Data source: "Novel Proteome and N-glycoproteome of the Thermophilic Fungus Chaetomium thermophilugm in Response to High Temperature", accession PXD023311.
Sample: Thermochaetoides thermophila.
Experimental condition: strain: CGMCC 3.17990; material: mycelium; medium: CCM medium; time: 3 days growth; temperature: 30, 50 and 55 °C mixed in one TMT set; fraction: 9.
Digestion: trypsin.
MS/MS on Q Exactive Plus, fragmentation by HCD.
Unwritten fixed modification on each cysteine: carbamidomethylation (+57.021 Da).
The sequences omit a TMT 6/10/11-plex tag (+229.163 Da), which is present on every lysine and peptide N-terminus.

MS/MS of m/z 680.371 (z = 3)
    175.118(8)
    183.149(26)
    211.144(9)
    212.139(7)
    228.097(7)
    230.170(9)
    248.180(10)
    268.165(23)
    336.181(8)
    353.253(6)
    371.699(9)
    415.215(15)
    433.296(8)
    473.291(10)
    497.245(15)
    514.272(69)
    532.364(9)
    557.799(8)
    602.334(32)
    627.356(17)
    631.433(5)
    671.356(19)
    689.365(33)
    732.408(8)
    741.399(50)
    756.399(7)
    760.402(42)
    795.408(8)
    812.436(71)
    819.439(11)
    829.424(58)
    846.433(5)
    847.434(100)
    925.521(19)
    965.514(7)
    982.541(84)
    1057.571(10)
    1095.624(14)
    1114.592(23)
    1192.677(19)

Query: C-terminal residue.
R, arginine.

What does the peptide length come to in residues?
The peptide is 18 residues long.

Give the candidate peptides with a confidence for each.
- ATAESASPIGIANLPNQR (confidence 0.99)

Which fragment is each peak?
y(1) 175.118
int PI-28 183.149
int PI 211.144
tag ion 230.170
int PIG 268.165
b(3) 473.291
y(4)-17 497.245
y(4) 514.272
b(4) 602.334
y(5) 627.356
b(5)-18 671.356
b(5) 689.365
a(6) 732.408
y(6) 741.399
b(6) 760.402
y(7)-17 795.408
y(7) 812.436
y(16)^2 819.439
b(7)-18 829.424
b(7) 847.434
y(8) 925.521
y(9)-17 965.514
y(9) 982.541
b(9) 1057.571
y(10) 1095.624
b(10) 1114.592
y(11) 1192.677

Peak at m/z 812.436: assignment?
m/z 812.436 is labelled y(7), which refers to the last 7 residues (ANLPNQR), charge 1+.

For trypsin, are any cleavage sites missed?
No.